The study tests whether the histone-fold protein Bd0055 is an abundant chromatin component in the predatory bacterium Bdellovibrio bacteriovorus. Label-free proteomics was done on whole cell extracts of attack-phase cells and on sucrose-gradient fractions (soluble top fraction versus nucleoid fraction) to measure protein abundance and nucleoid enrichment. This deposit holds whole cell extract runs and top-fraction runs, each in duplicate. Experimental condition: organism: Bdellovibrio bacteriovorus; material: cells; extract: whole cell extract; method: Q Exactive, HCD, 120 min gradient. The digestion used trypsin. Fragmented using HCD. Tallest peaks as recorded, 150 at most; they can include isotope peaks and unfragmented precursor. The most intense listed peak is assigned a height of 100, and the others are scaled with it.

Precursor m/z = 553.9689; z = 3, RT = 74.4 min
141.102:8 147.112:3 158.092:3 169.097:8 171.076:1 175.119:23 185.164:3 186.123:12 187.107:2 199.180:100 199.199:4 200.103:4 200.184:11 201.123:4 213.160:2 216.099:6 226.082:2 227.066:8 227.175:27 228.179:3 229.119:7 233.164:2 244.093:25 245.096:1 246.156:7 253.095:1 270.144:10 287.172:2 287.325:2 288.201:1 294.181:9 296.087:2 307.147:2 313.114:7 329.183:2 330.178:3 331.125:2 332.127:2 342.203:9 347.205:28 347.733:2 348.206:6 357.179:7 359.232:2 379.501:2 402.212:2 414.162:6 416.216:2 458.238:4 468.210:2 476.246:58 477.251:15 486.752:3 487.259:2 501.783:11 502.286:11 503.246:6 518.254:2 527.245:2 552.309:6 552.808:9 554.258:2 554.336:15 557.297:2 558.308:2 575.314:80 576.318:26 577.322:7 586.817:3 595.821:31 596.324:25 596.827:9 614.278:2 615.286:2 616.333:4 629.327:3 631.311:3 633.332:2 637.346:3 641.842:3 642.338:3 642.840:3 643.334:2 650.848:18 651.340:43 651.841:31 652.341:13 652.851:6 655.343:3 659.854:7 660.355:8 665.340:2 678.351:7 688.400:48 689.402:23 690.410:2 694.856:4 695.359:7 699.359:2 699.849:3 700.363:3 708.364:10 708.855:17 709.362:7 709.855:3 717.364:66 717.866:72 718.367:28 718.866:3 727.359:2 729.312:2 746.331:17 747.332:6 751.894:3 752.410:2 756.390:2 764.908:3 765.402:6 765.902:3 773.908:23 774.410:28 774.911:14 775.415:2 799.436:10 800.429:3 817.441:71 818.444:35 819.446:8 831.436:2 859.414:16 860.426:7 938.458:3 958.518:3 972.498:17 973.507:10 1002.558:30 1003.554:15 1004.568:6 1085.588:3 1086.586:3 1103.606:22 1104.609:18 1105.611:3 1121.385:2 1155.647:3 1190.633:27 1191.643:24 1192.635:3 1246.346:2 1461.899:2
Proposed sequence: LLDQSTK[+57.0215]EIVETAR, 90%
PTMs: carbamidomethylation on K7; Molecular formula: C70H122N20O26; Theoretical neutral mass: 1658.8839 Da; Share of listed intensity explained: 83%; Backbone bonds with an ion: 13 of 13; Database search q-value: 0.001; Source protein: Small ribosomal subunit protein uS10 (rpsJ, Q6MJ14); Residues: 17-30; Order not fixed by the main ion series: none
Matched peaks: y1+ +R (175.119) | y2+ +A (246.156) | y3+ +T (347.205) | y4+ +E (476.246) | y5+ +V (575.314) | y6+ +I (688.400) | y7+ +E (817.441) | y8+ +K[+57.0215] (1002.558) | y8++ (501.783) | y9+ +T (1103.606) | y9++ (552.309) | y10+ +S (1190.633) | y10++ (595.821) | y11++ +Q (659.854) | y12++ +D (717.364) | y13++ +L (773.908) | b2+ +LL (227.175) | b3+ +D (342.203) | b5+ +QS (557.297) | b8+ +TK[+57.0215]E (972.498) | b8++ (486.752) | b9+ +I (1085.588) | y1-NH3+ (158.092) | y3-NH3+ (330.178) | y4-H2O+ (458.238) | y7-H2O+ (799.436) | y9-NH3+ (1086.586) | y10-H2O++ (586.817) | y11-H2O++ (650.848) | y11-NH3++ (651.340) | y12-H2O++ (708.364) | y12-NH3++ (708.855) | y13-H2O++ (764.908) | y13-NH3++ (765.402) | b12-NH3++ (699.359) | a2+ (199.180) | internal IV-CO (185.164) | internal LD-CO (201.123) | internal IV (213.160) | internal QS (216.099) | internal LD (229.119) | internal DQ (244.093) | internal TK[+57.0215] (287.172) | internal DQS-H2O (313.114) | internal DQS (331.125) | internal LDQ (357.179) | internal TK[+57.0215]E (416.216) | internal STK[+57.0215]E (503.246) | a2+ isotope (200.184) | b2+ isotope (228.179) | internal DQ isotope (245.096) | y3+ isotope (348.206) | y4+ isotope (477.251) | y8++ isotope (502.286) | y5+ isotope (576.318) | y5+ 2nd isotope (577.322) | y10++ isotope (596.324) | y10++ 2nd isotope (596.827) | y11-NH3++ isotope (651.841) | y11-NH3++ 2nd isotope (652.341) | y11++ isotope (660.355) | y6+ isotope (689.402) | y6+ 2nd isotope (690.410) | y12-NH3++ isotope (709.362) | y12++ isotope (717.866) | y12++ 2nd isotope (718.367) | y12++ 3rd isotope (718.866) | y13-NH3++ isotope (765.902) | y13++ isotope (774.410) | y13++ 2nd isotope (774.911) | y13++ 3rd isotope (775.415) | y7+ isotope (818.444) | y7+ 2nd isotope (819.446) | b8+ isotope (973.507) | y8+ isotope (1003.554) | y9+ isotope (1104.609) | y9+ 2nd isotope (1105.611) | y10+ isotope (1191.643)